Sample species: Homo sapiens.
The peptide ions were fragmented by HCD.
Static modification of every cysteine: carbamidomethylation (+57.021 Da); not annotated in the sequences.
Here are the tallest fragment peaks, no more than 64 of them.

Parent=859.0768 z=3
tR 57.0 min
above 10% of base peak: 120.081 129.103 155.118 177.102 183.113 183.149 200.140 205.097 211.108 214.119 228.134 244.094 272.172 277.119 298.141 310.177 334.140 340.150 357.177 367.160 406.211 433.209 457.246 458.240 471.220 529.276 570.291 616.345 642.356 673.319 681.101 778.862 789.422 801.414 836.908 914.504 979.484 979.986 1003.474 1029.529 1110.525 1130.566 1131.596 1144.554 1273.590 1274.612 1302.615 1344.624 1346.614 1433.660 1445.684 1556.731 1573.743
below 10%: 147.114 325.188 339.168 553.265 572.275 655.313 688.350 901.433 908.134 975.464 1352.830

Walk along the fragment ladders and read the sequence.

The 3+ precursor ion, m/z 859.0768, has neutral mass 2574.209 Da.

With water plus a proton (19.018) as the starting point, the y ladder from the C-terminus reads:
y1 147.114: +128.096 = K
y2 310.177: +163.063 = Y
y3 457.246: +147.069 = F
y4 572.275: +115.029 = D
y5 673.319: +101.044 = T
y6 801.414: +128.095 = K
y7 914.504: +113.090 = L/I
y8 1029.529: +115.025 = D
y9 1144.554: +115.025 = D
y10 1273.590: +129.036 = E
y11 1344.624: +71.034 = A
y12 1445.684: +101.060 = T
y13 1573.743: +128.059 = Q
MH+ minus the last y ion: 1001.47 = a gap, left open

From a start of one proton (1.007), the b ions read from the N-terminal end:
b2 228.134: +227.127 = a gap, perhaps A + R, or L/I + N, or Q + V
b3 357.177: +129.043 = E
b4 471.220: +114.043 = N
b5 570.291: +99.071 = V

From b 570.291, y 1573.743 and the neutral mass: 432.19 = a gap, left open

These singly charged ions give only part of the sequence: [gap 227.127]ENV[gap 432.19]QTAEDDLKTDFYK. L = Leu or Ile.

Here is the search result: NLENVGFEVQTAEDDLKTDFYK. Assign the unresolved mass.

227.127 Da is NL, whose residues add up to 227.127.
432.19 Da is GFEV, whose residues add up to 432.201.
Calculated mass 2574.213 Da; observed 2574.209 Da.

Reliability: 99%
Annotation: 147.114 -> y1 +K | 310.177 -> y2 +Y | 457.246 -> y3 +F | 572.275 -> y4 +D | 673.319 -> y5 +T | 801.414 -> y6 +K | 914.504 -> y7 +L | 1029.529 -> y8 +D | 1144.554 -> y9 +D | 1273.590 -> y10 +E | 1344.624 -> y11 +A | 1445.684 -> y12 +T | 1573.743 -> y13 +Q | 836.908 -> y14²⁺ +V | 901.433 -> y15²⁺ +E | 1003.474 -> y17²⁺ +GF | 228.134 -> b2 +NL | 357.177 -> b3 +E | 471.220 -> b4 +N | 570.291 -> b5 +V | 129.103 -> y1-H2O | 655.313 -> y5-H2O | 1556.731 -> y13-NH3 | 778.862 -> y13-NH3²⁺ | 211.108 -> b2-NH3 | 339.168 -> b3-H2O | 340.150 -> b3-NH3 | 553.265 -> b5-NH3 | 200.140 -> a2 | 177.102 -> int GF-CO | 205.097 -> int GF | 214.119 -> int NV | 244.094 -> int EN | 277.119 -> int FE | 334.140 -> int GFE | 433.209 -> int VGFE | 120.081 -> immonium F